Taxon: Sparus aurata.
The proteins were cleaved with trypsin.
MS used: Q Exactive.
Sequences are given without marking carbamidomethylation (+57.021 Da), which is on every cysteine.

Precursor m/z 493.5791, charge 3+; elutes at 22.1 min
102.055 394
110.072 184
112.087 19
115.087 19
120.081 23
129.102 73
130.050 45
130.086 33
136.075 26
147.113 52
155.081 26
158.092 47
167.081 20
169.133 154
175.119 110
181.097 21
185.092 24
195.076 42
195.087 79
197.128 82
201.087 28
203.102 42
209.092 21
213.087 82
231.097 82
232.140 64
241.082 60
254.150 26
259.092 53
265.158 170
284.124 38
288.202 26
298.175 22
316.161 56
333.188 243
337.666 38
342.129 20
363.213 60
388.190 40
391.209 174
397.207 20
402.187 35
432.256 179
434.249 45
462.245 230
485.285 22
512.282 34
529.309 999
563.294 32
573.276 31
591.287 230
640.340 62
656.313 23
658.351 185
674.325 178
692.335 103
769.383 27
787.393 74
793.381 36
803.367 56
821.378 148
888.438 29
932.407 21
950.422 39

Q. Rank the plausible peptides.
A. HGPVAETEEPVTGR, probability 0.99

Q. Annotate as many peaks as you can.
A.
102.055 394 imm. E
110.072 184 imm. H
112.087 19 imm. R-NH3
115.087 19 unassigned
120.081 23 unassigned
129.102 73 unassigned
130.050 45 unassigned
130.086 33 unassigned
136.075 26 unassigned
147.113 52 unassigned
155.081 26 int. GP
158.092 47 y1-NH3
167.081 20 unassigned
169.133 154 int. PV-CO
175.119 110 y1
181.097 21 unassigned
185.092 24 unassigned
195.076 42 unassigned
195.087 79 b2
197.128 82 int. PV
201.087 28 int. AE
203.102 42 int. ET-CO
209.092 21 unassigned
213.087 82 int. ET-H2O
231.097 82 int. ET
232.140 64 y2
241.082 60 int. EE-H2O
254.150 26 int. GPV
259.092 53 int. EE
265.158 170 y5++
284.124 38 unassigned
288.202 26 unassigned
298.175 22 int. PVT
316.161 56 y3-NH3
333.188 243 y3
337.666 38 b7-H2O++
342.129 20 unassigned
363.213 60 a4
388.190 40 unassigned
391.209 174 b4
397.207 20 int. PVAE
402.187 35 b8-H2O++
432.256 179 y4
434.249 45 a5
462.245 230 b5
485.285 22 unassigned
512.282 34 y5-NH3
529.309 999 y5
563.294 32 a6
573.276 31 b6-H2O
591.287 230 b6
640.340 62 y6-H2O
656.313 23 unassigned
658.351 185 y6
674.325 178 b7-H2O
692.335 103 b7
769.383 27 y7-H2O
787.393 74 y7
793.381 36 a8
803.367 56 b8-H2O
821.378 148 b8
888.438 29 y8
932.407 21 b9-H2O
950.422 39 b9

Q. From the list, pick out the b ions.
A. b2, b4, b5, b6, b7, b8 and b9.

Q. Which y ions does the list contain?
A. y1, y2, y3, y4, y5, y6, y7 and y8.

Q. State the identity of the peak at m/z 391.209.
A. Ion b4 is the peak at m/z 391.209: the first 4 residues (HGPV), charge 1+.